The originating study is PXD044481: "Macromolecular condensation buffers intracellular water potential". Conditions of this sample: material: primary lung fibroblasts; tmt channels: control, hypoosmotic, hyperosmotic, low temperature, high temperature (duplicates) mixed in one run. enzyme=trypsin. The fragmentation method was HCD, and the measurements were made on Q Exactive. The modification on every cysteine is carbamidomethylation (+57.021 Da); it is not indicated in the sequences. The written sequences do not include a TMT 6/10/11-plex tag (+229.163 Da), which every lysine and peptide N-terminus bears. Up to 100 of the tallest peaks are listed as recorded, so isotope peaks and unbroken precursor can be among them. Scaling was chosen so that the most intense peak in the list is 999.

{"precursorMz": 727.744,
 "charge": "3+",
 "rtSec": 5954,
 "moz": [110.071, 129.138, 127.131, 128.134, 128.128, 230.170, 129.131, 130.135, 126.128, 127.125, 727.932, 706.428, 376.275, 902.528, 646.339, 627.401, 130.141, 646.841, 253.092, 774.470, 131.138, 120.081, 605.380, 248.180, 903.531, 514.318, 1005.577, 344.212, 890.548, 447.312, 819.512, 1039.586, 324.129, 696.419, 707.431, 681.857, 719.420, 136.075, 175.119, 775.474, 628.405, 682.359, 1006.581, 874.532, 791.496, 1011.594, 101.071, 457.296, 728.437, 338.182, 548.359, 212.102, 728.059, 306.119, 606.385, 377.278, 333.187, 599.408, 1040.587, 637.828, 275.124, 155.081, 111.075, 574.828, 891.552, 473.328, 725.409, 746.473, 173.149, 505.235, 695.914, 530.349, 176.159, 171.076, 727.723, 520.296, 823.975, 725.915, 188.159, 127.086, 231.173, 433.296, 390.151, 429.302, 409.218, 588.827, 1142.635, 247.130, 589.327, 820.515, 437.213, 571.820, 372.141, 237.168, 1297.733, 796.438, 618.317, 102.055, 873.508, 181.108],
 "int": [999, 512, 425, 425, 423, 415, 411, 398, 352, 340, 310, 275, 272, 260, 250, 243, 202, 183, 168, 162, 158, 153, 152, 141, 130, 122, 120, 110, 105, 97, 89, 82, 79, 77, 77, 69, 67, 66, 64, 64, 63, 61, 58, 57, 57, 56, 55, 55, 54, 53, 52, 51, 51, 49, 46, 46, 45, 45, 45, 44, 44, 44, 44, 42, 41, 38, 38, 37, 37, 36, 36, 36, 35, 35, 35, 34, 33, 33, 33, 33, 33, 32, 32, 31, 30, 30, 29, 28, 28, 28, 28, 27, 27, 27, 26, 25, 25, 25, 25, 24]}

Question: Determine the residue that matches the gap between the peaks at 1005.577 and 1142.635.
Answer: Difference 137.058, in line with histidine (H) (residue mass 137.059).

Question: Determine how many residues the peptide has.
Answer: It contains 16 residues.

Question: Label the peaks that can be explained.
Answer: 376.275 is y1, 447.312 is y2, 548.359 is y3, 605.380 is y4, 706.428 is y5, 819.512 is y6, 890.548 is y7, 1005.577 is y8, 1142.635 is y9, 571.820 is y9 2+, 344.212 is b1, 457.296 is b2, 514.318 is b3, 627.401 is b4, 774.470 is b5, 902.528 is b6, 1039.586 is b7, 520.296 is b7 2+, 588.827 is b8 2+, 646.339 is b9 2+, 681.857 is b10 2+, 530.349 is y3-H2O, 637.828 is b9-NH3 2+, 429.302 is a2, 599.408 is a4, 746.473 is a5, 874.532 is a6, 1011.594 is a7, 247.130 is int HH-CO, 253.092 is int HD, 275.124 is int HH, 324.129 is int HDA, 390.151 is int HHD, 437.213 is int HDAI, 101.071 is Imm-Q, 110.071 is Imm-H, 120.081 is Imm-F, 230.170 is intact tag, 126.128 is reporter ion, 127.125 is reporter ion, 127.131 is reporter ion, 128.128 is reporter ion, 128.134 is reporter ion, 129.131 is reporter ion, 129.138 is reporter ion, 130.135 is reporter ion, 130.141 is reporter ion, 131.138 is reporter ion, 111.075 is Imm-H isotope, 231.173 is intact tag isotope, 377.278 is y1 isotope, 589.327 is b8 2+ isotope, 606.385 is y4 isotope, 628.405 is b4 isotope, 646.841 is b9 2+ isotope, 682.359 is b10 2+ isotope, 707.431 is y5 isotope, 775.474 is b5 isotope, 820.515 is y6 isotope, 891.552 is y7 isotope, 903.531 is b6 isotope, 1006.581 is y8 isotope, 1040.587 is b7 isotope

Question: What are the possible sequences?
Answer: NLGLFQHHDAITGTAK (firm, 99%)

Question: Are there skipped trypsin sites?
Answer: Missed sites: 0.

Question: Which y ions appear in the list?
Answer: y1, y2, y3, y4, y5, y6, y7, y8 and y9.

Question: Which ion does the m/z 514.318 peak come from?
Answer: mz=514.318; ion=b3; description=the first 3 residues (NLG), charge 1+